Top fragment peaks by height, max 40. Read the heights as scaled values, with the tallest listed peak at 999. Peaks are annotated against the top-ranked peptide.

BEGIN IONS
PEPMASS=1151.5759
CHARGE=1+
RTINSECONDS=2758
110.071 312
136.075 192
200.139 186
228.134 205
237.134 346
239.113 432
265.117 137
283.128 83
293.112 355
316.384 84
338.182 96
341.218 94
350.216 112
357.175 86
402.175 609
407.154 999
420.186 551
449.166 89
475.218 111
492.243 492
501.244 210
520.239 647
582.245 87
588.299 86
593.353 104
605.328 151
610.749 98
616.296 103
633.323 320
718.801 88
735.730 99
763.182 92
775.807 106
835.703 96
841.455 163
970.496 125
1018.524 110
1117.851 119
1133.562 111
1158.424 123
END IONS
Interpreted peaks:
m/z 110.071: imm(H)
m/z 136.075: imm(Y)
m/z 200.139: int NI-CO
m/z 228.134: int NI
m/z 237.134: int VH
m/z 239.113: int HT
m/z 265.117: a2
m/z 283.128: y2
m/z 293.112: b2
m/z 338.182: int VHT
m/z 341.218: int NII
m/z 350.216: int IVH
m/z 357.175: int ENI
m/z 402.175: y3-H2O
m/z 407.154: b3
m/z 420.186: y3
m/z 492.243: a4
m/z 501.244: y4-H2O
m/z 520.239: b4
m/z 605.328: a5
m/z 616.296: b5-NH3
m/z 633.323: b5
m/z 841.455: y7-H2O
m/z 970.496: b8
m/z 1133.562: parent-H2O
Possible sequences:
* YENIIVHTY (99%)
Mods: none; Monoisotopic mass: 1150.5659 Da; Bond coverage: 7 of 8; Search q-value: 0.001; Protein: EF-hand calcium-binding domain-containing protein 7 (EFCAB7, A8K855); Residues: 548-556; Species: Homo sapiens; Observed mass: 1150.569 Da

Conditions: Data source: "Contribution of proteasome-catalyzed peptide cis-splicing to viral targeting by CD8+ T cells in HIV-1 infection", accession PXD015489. In terms of species, the sample is from Homo sapiens. Sample conditions: strain: C8166; material: T cell line cells; treatment: HIV-1 IIIB infection; extract: HLA class I-bound peptides (W6/32 immunoprecipitation). Which protease was used? None; the peptides were measured undigested. MS used: Orbitrap Fusion Lumos.